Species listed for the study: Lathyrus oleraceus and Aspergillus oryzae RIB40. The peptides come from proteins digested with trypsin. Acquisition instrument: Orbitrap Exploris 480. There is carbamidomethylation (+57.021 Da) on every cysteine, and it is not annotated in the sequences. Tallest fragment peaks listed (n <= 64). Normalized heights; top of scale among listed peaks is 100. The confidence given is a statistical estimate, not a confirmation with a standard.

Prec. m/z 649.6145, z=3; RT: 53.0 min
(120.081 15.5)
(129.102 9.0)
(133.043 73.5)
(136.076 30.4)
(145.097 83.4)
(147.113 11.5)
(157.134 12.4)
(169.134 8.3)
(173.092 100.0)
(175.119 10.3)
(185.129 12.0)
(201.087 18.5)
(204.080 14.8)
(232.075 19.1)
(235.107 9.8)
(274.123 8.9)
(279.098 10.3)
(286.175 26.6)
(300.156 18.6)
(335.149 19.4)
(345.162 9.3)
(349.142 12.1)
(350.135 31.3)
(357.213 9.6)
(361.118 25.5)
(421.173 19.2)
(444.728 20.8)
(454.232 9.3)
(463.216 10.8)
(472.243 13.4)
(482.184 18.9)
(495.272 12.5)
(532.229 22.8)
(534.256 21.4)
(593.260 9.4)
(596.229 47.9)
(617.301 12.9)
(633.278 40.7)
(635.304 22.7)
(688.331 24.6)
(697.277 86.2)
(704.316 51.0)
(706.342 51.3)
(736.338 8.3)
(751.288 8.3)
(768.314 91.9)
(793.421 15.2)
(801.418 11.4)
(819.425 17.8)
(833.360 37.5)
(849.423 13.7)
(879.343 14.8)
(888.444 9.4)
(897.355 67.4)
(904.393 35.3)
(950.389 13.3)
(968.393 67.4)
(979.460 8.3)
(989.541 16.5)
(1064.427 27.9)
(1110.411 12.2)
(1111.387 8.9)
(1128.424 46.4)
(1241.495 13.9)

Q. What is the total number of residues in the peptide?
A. The peptide has 17 residues.

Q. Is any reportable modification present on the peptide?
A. The answer is yes: oxidation on M15.

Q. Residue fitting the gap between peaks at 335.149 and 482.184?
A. The peaks are 147.035 apart, matching methionine (M) with oxidation with residue mass 147.035.

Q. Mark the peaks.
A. 175.119 [y1 +R] | 335.149 [y2 +C] | 482.184 [y3 +M(+15.99)] | 596.229 [y4 +N] | 697.277 [y5 +T] | 349.142 [y5^2] | 768.314 [y6 +A] | 897.355 [y7 +E] | 968.393 [y8 +A] | 1128.424 [y9 +C] | 173.092 [b2 +TA] | 286.175 [b3 +L] | 357.213 [b4 +A] | 472.243 [b5 +D] | 635.304 [b6 +Y] | 706.342 [b7 +A] | 819.425 [b8 +L] | 979.460 [b9 +C] | 532.229 [y4-CH4SO] | 633.278 [y5-CH4SO] | 704.316 [y6-CH4SO] | 751.288 [y6-NH3] | 833.360 [y7-CH4SO] | 879.343 [y7-H2O] | 904.393 [y8-CH4SO] | 950.389 [y8-H2O] | 1064.427 [y9-CH4SO] | 1110.411 [y9-H2O] | 1111.387 [y9-NH3] | 454.232 [b5-H2O] | 688.331 [b7-H2O] | 801.418 [b8-H2O] | 145.097 [a2] | 157.134 [int(AL-CO)] | 185.129 [int(AL)] | 201.087 [int(AE)] | 204.080 [int(CA-CO)] | 232.075 [int(CA)] | 235.107 [int(YA)] | 274.123 [int(LC)] | 279.098 [int(DY)] | 300.156 [int(LAD)] | 345.162 [int(ALC)] | 350.135 [int(ADY)] | 361.118 [int(CAE)] | 421.173 [int(ADYA)] | 463.216 [int(LADY)] | 133.043 [immonium C(cam)] | 136.076 [immonium Y]

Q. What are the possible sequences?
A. {"TALADYALCAEATNM(+15.99)CR": "firm"}

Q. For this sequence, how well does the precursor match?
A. m/z calculated: 649.6183. Resulting error: -5.9 ppm.

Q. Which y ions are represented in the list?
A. y1, y2, y3, y4, y5, y6, y7, y8 and y9.

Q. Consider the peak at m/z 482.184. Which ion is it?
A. The peak at m/z 482.184 is assigned to y3, which represents the last 3 residues (MCR), charge 1+.

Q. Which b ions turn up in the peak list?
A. b2, b3, b4, b5, b6, b7, b8 and b9.